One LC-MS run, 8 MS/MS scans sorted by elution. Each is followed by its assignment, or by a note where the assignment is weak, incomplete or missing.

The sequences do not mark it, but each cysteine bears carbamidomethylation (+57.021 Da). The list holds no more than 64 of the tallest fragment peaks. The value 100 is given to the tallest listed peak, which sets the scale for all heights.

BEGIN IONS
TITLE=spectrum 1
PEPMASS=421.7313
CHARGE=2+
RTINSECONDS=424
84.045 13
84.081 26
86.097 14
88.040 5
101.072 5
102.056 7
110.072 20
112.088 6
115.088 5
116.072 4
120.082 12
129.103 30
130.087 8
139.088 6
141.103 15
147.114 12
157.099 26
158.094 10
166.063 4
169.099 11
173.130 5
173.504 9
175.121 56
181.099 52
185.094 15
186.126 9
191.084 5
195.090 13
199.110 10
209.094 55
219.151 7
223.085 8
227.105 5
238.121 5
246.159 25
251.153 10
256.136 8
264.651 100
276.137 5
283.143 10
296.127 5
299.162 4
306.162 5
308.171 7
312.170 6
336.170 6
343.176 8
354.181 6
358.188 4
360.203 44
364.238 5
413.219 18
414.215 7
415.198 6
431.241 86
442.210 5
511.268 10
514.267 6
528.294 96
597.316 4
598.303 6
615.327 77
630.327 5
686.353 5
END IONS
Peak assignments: 175.12 y1+ +R | 686.35 y6+ | 415.20 b3+ +REE | 514.27 b4+ +V | 306.16 b5++ +P | 158.09 y1-NH3+ | 312.17 y3-NH3+ | 413.22 precursor-NH3++ | 84.05 Imm-E-H2O | 102.06 Imm-E | 112.09 Imm-R-NH3
What it could be:
1) REEVPGR (prob. 0.65)
2) none of these (prob. 0.35)

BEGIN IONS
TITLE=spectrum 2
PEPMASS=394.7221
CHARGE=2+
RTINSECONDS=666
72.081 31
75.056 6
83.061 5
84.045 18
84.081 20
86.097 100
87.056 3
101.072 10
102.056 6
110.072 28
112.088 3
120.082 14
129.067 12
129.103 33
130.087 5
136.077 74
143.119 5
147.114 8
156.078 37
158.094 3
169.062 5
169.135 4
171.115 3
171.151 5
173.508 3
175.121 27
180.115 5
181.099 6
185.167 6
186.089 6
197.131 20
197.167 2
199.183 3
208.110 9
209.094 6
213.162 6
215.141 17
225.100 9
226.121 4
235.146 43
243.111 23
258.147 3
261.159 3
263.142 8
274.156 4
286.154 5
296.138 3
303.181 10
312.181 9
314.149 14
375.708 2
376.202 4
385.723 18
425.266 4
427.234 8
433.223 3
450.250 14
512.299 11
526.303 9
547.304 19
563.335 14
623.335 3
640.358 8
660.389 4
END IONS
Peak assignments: 156.08 y1+ +H | 243.11 y2+ +S | 314.15 y3+ +A | 427.23 y4+ +L | 526.30 y5+ +V | 263.14 b2+ +YV | 225.10 y2-H2O+ | 296.14 y3-H2O+ | 235.15 a2+ | 185.17 VL-CO internal | 213.16 VL internal | 72.08 Imm-V | 86.10 Imm-L/I | 110.07 Imm-H | 136.08 Imm-Y
What it could be:
1) YVVLASH (prob. 0.98)

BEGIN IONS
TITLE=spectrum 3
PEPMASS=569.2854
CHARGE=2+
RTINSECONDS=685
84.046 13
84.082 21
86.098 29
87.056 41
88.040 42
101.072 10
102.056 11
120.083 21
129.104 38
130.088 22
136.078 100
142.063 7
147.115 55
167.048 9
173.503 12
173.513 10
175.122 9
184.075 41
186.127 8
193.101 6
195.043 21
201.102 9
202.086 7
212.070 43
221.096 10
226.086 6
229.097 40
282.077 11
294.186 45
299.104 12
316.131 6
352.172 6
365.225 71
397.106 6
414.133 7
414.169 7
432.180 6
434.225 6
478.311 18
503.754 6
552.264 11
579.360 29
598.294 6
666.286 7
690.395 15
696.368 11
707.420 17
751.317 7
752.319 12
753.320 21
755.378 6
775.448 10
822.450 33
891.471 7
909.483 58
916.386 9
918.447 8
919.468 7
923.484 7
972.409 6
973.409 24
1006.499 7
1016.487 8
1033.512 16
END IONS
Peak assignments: 147.12 y1+ +K | 294.19 y2+ +F | 365.23 y3+ +A | 478.31 y4+ +I | 579.36 y5+ +T | 707.42 y6+ +Q | 822.45 y7+ +D | 909.48 y8+ +S | 229.10 b2+ +NN | 316.13 b3+ +S | 129.10 y1-H2O+ | 130.09 y1-NH3+ | 690.40 y6-NH3+ | 891.47 y8-H2O+ | 1006.50 y9-NH3+ | 503.75 y9-NH3++ | 212.07 b2-NH3+ | 299.10 b3-NH3+ | 414.13 b4-NH3+ | 87.06 a1+ | 201.10 a2+ | 184.08 NS-H2O internal | 202.09 NS internal | 432.18 SDQT internal | 84.05 Imm-Q-NH3 | 84.08 Imm-K-NH3 | 86.10 Imm-L/I | 88.04 Imm-D | 101.07 Imm-Q | 120.08 Imm-F
What it could be:
1) NNSDQTIAFK (prob. 0.99)

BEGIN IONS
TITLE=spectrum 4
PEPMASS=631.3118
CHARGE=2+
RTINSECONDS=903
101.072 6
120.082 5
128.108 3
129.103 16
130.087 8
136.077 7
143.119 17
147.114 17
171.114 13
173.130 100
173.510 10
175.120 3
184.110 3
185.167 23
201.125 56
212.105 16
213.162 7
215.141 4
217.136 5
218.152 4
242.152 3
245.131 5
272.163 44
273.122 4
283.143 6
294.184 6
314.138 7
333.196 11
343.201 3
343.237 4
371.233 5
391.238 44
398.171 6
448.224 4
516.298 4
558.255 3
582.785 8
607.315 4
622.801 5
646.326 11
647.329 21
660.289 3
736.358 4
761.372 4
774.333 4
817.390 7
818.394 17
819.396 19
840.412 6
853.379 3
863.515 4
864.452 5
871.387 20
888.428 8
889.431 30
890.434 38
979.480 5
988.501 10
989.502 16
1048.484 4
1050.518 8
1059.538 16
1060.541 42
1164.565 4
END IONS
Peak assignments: 147.11 y1+ +K | 294.18 y2+ +F | 391.24 y3+ +P | 607.32 y5+ +TD | 736.36 y6+ +E | 864.45 y7+ +K | 979.48 y8+ +D | 1050.52 y9+ +A | 1164.57 y10+ +N | 582.79 y10++ | 212.11 b2+ +PN | 283.14 b3+ +A | 398.17 b4+ +D | 871.39 b8+ | 558.26 b10++ +PF | 129.10 y1-H2O+ | 130.09 y1-NH3+ | 853.38 b8-H2O+ | 184.11 a2+ | 622.80 precursor-NH3++ | 314.14 TDP internal | 120.08 Imm-F
What it could be:
1) PNADKETDPFK (prob. 0.99)

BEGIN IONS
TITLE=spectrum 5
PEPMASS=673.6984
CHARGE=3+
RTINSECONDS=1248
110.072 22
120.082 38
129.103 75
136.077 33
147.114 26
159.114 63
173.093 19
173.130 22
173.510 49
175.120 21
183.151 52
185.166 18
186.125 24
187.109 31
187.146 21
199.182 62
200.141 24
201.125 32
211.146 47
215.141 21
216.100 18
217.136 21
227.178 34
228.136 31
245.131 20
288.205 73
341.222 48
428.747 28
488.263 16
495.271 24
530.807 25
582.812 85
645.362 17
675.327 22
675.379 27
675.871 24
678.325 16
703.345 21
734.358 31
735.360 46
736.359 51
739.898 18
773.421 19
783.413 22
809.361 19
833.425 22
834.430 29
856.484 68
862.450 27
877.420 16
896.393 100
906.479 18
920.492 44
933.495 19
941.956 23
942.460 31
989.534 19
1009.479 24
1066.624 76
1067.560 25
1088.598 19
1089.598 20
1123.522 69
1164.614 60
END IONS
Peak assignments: 147.11 y1+ +K | 678.33 y6+ | 809.36 y7+ +M | 896.39 y8+ +S | 1009.48 y9+ +I | 1123.52 y10+ +N | 228.14 b2+ +NL | 129.10 y1-H2O+ | 200.14 a2+
What it could be:
1) NLEVGRLLNISMTMDSPK at M+1 (prob. 0.75)
2) none of these (prob. 0.25)

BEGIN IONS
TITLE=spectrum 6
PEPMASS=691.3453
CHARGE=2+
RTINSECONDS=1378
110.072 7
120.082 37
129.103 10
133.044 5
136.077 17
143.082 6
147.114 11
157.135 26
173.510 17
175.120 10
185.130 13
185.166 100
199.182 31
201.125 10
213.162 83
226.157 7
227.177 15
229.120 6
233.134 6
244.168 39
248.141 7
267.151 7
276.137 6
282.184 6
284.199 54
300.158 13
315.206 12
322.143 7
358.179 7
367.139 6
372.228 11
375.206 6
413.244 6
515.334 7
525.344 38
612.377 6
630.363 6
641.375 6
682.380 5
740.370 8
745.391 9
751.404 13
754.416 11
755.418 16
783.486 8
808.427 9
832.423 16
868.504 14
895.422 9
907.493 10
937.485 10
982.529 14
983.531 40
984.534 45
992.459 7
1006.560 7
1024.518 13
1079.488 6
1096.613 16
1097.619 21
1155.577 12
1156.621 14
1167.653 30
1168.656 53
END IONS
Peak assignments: 147.11 y1+ +K | 751.40 y7+ | 937.49 y8+ +W | 1024.52 y9+ +S | 143.08 b2+ +AA | 358.18 b5+ +GSA | 129.10 y1-H2O+ | 120.08 Imm-F
What it could be:
1) AAGSASWGELFTGK (prob. 0.60)
2) none of these (prob. 0.40)

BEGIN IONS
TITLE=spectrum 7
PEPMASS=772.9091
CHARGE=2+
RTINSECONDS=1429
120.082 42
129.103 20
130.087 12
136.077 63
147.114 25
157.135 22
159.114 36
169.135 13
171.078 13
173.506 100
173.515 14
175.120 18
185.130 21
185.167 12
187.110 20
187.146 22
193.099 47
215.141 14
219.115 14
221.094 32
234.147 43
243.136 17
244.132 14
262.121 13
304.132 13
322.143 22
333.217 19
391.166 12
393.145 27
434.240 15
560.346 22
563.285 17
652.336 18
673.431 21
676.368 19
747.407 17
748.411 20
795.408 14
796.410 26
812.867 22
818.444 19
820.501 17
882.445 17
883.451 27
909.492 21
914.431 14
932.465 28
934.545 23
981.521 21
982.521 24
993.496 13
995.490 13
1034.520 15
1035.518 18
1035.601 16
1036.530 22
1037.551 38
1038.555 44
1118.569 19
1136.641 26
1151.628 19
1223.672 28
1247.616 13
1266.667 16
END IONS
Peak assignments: 147.11 y1+ +K | 234.15 y2+ +S | 333.22 y3+ +V | 560.35 y5+ +NL | 673.43 y6+ +L | 820.50 y7+ +F | 934.55 y8+ +N | 1035.60 y9+ +T | 1136.64 y10+ +T | 1223.67 y11+ +S | 221.09 b2+ +GY | 322.14 b3+ +T | 129.10 y1-H2O+ | 130.09 y1-NH3+ | 304.13 b3-H2O+ | 391.17 b4-H2O+ | 193.10 a2+ | 120.08 Imm-F | 136.08 Imm-Y
What it could be:
1) GYTSTTNFLNLVSK (prob. 0.99)

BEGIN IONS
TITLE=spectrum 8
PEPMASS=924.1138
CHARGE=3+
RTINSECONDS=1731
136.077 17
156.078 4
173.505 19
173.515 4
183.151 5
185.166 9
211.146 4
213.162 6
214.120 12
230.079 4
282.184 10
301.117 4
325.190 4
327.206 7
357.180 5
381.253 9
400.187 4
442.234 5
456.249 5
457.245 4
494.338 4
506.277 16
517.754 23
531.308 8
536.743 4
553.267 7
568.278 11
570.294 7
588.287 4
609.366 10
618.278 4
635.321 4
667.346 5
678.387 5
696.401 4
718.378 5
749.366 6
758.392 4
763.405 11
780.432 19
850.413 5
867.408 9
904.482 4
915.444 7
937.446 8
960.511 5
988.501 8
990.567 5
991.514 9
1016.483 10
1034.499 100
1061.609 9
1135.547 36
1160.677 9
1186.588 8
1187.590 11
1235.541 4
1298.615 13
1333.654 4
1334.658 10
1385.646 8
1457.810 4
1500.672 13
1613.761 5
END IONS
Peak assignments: 718.38 y6+ | 904.48 y8+ +SV | 991.51 y9+ +S | 536.74 b10++ | 1235.54 b11+ +Y | 618.28 b11++ | 136.08 Imm-Y
What it could be:
1) QFSDSHGEIAYLMADISSVNQSEIK at M+1 (prob. 0.70)
2) none of these (prob. 0.30)

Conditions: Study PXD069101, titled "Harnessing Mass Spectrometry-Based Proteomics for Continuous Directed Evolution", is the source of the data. The specimen is from Saccharomyces cerevisiae. Conditions of this sample: method: nano C18 LC, Orbitrap Fusion DDA, label-free. Digestion was done with trypsin. Fragmentation used: HCD.